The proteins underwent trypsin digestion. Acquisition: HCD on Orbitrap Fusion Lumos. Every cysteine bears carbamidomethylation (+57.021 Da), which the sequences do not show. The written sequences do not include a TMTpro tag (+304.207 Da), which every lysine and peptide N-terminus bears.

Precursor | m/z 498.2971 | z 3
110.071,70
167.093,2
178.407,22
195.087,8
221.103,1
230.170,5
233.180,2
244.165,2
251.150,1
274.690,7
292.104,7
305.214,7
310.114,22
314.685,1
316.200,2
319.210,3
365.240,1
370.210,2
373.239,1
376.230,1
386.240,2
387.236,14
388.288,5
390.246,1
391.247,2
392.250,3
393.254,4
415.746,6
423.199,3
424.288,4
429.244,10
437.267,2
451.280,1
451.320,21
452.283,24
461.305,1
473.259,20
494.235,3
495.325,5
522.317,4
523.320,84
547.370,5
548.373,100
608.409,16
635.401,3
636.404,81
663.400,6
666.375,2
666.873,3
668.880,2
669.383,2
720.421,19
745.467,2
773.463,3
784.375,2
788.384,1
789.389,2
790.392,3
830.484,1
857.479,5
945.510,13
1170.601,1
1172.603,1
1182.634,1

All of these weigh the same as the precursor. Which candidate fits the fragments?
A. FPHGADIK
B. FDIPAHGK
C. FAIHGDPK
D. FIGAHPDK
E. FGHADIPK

FAIHGDPK, option C.

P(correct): 0.99
Interpreted peaks:
m/z 110.071: imm H
m/z 167.093: HG-CO internal
m/z 195.087: HG internal
m/z 251.150: IH internal
m/z 274.690: y2^2
m/z 305.214: cleaved tag
m/z 310.114: HGD internal
m/z 387.236: b4^2
m/z 415.746: b5^2
m/z 423.199: IHGD internal
m/z 424.288: a1
m/z 429.244: y5^2
m/z 451.320: y1
m/z 452.283: b1
m/z 473.259: b6^2
m/z 495.325: a2
m/z 523.320: b2
m/z 548.373: y2
m/z 608.409: a3
m/z 636.404: b3
m/z 663.400: y3
m/z 720.421: y4
m/z 745.467: a4
m/z 773.463: b4
m/z 830.484: b5
m/z 857.479: y5
m/z 945.510: b6